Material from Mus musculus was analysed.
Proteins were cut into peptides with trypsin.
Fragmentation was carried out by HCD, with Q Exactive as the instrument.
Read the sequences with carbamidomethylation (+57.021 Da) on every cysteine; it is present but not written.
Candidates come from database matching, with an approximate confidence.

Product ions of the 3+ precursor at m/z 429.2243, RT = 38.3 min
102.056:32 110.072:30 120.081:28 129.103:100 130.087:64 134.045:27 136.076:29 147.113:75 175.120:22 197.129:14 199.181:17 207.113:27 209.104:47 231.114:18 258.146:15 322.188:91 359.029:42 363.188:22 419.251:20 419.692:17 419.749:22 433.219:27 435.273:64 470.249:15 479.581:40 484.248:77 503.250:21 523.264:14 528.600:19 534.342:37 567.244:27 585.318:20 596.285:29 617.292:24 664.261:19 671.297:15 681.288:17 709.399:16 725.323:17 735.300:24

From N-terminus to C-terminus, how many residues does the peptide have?
Its length is 12 residues.

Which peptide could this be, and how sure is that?
AHLIVANGM[Oxidation]TDK [99%]

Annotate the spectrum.
110.072: immonium H | 129.103: y1-H2O | 130.087: y1-NH3 | 147.113: y1 | 209.104: b2 | 322.188: b3 | 363.188: y3 | 435.273: b4 | 503.250: y5-CH4SO | 534.342: b5 | 567.244: y5 | 617.292: y6-CH4SO | 664.261: y6-NH3 | 681.288: y6 | 735.300: y7-NH3

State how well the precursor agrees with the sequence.
Against the calculated m/z of 429.2238, the error is +1.1 ppm.

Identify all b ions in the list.
b2, b3, b4 and b5.

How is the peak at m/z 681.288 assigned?
The ion y6 gives the peak at m/z 681.288; it corresponds to the last 6 residues (NGMTDK), charge 1+.

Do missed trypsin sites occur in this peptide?
No missed cleavages.